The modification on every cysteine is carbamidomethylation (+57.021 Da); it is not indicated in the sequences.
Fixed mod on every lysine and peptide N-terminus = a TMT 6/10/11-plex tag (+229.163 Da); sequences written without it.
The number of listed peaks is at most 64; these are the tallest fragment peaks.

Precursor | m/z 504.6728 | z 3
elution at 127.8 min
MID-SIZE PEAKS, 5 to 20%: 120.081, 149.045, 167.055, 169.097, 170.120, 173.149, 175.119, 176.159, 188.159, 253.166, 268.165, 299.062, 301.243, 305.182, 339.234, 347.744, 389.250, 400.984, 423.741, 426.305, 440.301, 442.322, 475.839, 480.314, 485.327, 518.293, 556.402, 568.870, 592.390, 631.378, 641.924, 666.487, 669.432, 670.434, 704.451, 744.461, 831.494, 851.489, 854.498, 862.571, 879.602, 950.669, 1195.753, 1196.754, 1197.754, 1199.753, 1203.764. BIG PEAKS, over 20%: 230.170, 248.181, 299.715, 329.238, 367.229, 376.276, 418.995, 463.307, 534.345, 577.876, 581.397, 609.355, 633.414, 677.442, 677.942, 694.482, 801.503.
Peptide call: VLRLPAVASK (confident)
Mods: only the fixed ones
Chemical formula: C64[13C]8H128N16[15N]2O16
Calculated monoisotopic mass: 1510.9965 Da
Mass error: +0.1 ppm
Intensity explained: 47%
Bond coverage: 9 of 9
From protein: Phosphoribosylformylglycinamidine synthase (PFAS, O15067)
Location: 668-677
Precursor neutral mass: 1510.997 Da
Order not fixed by the main ion series: none
Marked peaks: 230.170 [intact tag]; 268.165 [internal PAV]; 299.715 [b3++]; 301.243 [a1+]; 329.238 [b1+]; 347.744 [b4-NH3++]; 376.276 [y1+]; 440.301 [b6++]; 442.322 [b2+]; 463.307 [y2+]; 534.345 [y3+]; 568.870 [b9++]; 581.397 [b3-NH3+]; 592.390 [y9++]; 633.414 [y4+]; 694.482 [b4-NH3+]; 704.451 [y5+]; 801.503 [y6+]; 862.571 [b6-NH3+]; 879.602 [b6+]

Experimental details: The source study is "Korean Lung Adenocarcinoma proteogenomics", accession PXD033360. The biological material was derived from Homo sapiens. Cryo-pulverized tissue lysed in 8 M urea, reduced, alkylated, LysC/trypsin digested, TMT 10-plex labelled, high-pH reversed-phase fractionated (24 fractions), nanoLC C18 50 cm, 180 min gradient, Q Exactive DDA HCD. Experimental condition: material: lung tissue; clinical group: never-smoker lung adenocarcinoma without EGFR or ALK alteration; extract: tryptic peptides, high-pH reversed-phase fraction, global proteome; fraction: 6. The enzyme used for digestion was trypsin. Fragment spectra were generated by HCD and measured on Q Exactive.